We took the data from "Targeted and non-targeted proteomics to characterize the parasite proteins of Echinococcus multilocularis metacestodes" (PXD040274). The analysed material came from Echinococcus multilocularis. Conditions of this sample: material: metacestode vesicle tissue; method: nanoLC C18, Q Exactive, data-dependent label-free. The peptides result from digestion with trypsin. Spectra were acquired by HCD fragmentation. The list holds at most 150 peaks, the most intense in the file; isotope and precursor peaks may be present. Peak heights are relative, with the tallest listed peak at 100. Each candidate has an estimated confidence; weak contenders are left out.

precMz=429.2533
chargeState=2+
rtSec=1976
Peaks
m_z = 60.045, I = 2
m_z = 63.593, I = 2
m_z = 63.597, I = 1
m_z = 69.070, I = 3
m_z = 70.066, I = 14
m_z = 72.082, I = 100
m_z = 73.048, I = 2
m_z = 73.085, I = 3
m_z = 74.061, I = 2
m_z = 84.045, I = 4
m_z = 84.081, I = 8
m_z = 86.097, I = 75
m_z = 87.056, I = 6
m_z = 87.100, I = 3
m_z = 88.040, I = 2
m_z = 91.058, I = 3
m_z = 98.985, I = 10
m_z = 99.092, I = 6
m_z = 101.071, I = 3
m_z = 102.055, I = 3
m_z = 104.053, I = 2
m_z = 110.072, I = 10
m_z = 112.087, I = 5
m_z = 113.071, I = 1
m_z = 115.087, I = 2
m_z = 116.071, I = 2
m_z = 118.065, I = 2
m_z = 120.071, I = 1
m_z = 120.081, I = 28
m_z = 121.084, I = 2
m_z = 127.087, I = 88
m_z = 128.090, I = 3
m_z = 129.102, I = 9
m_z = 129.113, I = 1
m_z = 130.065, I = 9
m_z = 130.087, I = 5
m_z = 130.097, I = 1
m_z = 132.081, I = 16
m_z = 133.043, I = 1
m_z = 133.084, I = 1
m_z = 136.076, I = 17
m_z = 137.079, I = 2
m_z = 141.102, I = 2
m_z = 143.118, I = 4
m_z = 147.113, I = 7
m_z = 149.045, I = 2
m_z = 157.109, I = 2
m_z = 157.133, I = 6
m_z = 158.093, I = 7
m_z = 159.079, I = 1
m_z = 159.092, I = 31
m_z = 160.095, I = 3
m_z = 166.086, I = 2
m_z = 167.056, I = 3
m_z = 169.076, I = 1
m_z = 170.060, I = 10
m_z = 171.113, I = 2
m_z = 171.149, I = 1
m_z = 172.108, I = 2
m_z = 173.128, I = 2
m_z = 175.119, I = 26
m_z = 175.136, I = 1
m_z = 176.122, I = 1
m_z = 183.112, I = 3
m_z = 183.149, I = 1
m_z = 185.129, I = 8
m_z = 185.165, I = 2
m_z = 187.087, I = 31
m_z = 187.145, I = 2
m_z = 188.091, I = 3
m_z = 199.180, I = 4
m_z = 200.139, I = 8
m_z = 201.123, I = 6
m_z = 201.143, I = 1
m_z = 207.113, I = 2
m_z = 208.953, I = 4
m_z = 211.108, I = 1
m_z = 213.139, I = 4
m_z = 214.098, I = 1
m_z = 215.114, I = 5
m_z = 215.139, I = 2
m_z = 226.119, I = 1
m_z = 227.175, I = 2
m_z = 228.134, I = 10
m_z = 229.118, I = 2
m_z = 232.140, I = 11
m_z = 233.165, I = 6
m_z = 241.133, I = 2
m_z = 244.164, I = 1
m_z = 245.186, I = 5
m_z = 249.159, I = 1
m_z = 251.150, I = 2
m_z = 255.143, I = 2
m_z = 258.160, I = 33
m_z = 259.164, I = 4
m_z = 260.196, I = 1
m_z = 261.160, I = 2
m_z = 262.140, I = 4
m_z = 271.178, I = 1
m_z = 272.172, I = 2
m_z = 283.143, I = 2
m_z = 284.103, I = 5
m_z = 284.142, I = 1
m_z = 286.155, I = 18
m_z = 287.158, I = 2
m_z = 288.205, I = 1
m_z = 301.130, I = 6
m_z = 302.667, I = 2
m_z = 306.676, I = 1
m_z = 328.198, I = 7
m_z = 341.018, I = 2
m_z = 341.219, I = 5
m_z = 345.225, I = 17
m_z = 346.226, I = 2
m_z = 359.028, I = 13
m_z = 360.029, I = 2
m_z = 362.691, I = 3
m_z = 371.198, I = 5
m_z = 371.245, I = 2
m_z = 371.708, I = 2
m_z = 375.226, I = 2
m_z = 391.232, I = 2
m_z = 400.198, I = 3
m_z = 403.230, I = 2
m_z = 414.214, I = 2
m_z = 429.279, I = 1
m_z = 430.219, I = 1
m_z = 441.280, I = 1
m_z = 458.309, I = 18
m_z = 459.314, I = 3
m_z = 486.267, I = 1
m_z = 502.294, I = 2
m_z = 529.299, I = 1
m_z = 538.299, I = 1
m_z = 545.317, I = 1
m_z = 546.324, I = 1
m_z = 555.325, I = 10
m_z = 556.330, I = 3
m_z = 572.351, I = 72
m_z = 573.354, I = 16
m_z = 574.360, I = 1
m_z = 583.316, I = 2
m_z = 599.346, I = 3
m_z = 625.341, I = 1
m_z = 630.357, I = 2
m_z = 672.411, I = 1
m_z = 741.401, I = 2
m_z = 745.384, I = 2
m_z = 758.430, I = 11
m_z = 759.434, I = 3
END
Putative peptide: VWNLLGR
Estimated confidence: 99%
Monoisotopic mass: 856.4919 Da
Intensity explained: 54%
Backbone bonds with an ion: 6 of 6
From protein: Glycerol 3 phosphate acyltransferase 3 (EmuJ_000573200, A0A068Y0W2)
Protein's organism: Echinococcus multilocularis
Order not fixed by the main ion series: none
Annotation: [(72.082, "immonium V"), (73.085, "immonium V+i"), (86.097, "immonium L/I"), (87.056, "immonium N"), (87.100, "immonium L/I+i"), (112.087, "immonium R-NH3"), (129.113, "immonium R"), (143.118, "internal-LG-CO"), (157.109, "y1-H2O"), (158.093, "y1-NH3"), (159.092, "immonium W"), (160.095, "immonium W+i"), (171.113, "internal-LG"), (175.119, "y1"), (176.122, "y1+i"), (199.180, "internal-LL-CO"), (200.139, "internal-NL-CO"), (201.143, "internal-NL-CO+i"), (215.114, "y2-NH3"), (227.175, "internal-LL"), (228.134, "internal-NL"), (232.140, "y2"), (258.160, "a2"), (259.164, "a2+i"), (286.155, "b2"), (287.158, "b2+i"), (301.130, "internal-WN"), (328.198, "y3-NH3"), (341.219, "internal-NLL"), (345.225, "y3"), (346.226, "y3+i"), (400.198, "b3"), (414.214, "internal-WNL"), (441.280, "y4-NH3"), (458.309, "y4"), (459.314, "y4+i"), (555.325, "y5-NH3"), (556.330, "y5-NH3+i"), (572.351, "y5"), (573.354, "y5+i"), (574.360, "y5+2i"), (741.401, "y6-NH3"), (758.430, "y6"), (759.434, "y6+i")]